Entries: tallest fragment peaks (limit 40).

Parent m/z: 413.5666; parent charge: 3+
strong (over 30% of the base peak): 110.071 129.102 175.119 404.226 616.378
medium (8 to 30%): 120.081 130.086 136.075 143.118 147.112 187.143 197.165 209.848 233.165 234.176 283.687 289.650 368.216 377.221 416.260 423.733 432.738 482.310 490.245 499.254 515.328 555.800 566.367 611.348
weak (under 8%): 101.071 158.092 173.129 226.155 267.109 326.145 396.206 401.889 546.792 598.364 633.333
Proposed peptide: KIDEHTVQLR, near certain
Modifications: none
Chemical formula: C53H91N17O17
Calculated monoisotopic mass: 1237.6779 Da
Ions assigned: y1 at 175.12, y3 at 416.26, y4 at 515.33, y5 at 616.38, y6++ at 377.22, y8++ at 499.25, y9++ at 555.80, y1-NH3 at 158.09, y5-H2O at 598.36, y6-H2O++ at 368.22, y7-H2O++ at 432.74, y9-H2O++ at 546.79, imm(Q) at 101.07, imm(H) at 110.07

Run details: Enzymatic digestion was performed using trypsin. Instrument = Q Exactive HF.